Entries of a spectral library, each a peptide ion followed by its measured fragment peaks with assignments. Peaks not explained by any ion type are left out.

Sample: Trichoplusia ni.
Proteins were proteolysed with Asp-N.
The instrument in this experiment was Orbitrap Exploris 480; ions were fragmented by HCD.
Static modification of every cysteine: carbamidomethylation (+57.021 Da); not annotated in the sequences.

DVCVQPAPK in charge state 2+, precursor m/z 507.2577
peak(129.1024, 100) [y1-H2O]
peak(133.0435, 52) [imm. C(cam)]
peak(187.1079, 100) [a2]
peak(226.1556, 25) [y2-H2O]
peak(244.1657, 37) [y2]
peak(375.1329, 15) [b3]
peak(388.1656, 13) [int(CVQ)]
peak(412.2555, 60) [y4]
peak(523.2890, 27) [y5-NH3]
peak(639.3854, 20) [y6]
peak(799.4157, 49) [y7]
Match probability: 99%

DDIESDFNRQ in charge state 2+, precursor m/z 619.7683
peak(120.0812, 13) [imm. F]
peak(130.0503, 6) [y1-NH3]
peak(147.0766, 6) [y1]
peak(203.0667, 10) [a2]
peak(215.1396, 8) [int(IE-CO)]
peak(231.0617, 29) [b2]
peak(243.1348, 11) [int(IE)]
peak(316.1519, 7) [a3]
peak(344.1457, 19) [b3]
peak(417.2210, 11) [y3]
peak(564.2897, 40) [y4]
peak(679.3167, 22) [y5]
peak(749.3231, 11) [y6-NH3]
peak(766.3498, 100) [y6]
peak(877.3801, 16) [y7-H2O]
peak(895.3911, 93) [y7]
peak(1008.4764, 10) [y8]
Match probability: 99%

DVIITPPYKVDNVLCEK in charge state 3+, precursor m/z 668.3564
peak(129.1026, 34) [y1-H2O]
peak(136.0759, 27) [imm. Y]
peak(187.1079, 92) [a2]
peak(199.1804, 24) [int(II-CO)]
peak(215.1026, 70) [b2]
peak(227.1754, 17) [int(II)]
peak(328.1876, 28) [b3]
peak(436.1908, 14) [y3]
peak(549.2738, 13) [y4]
peak(682.8478, 17) [y11 2+]
peak(683.3517, 25) [y11 2+ isotope]
peak(731.3737, 100) [y12 2+]
peak(877.4142, 16) [y7]
peak(976.4783, 16) [y8]
peak(1027.5732, 14) [b9]
peak(1364.6963, 19) [y11]
peak(1365.6980, 20) [y11 isotope]
Match probability: 99%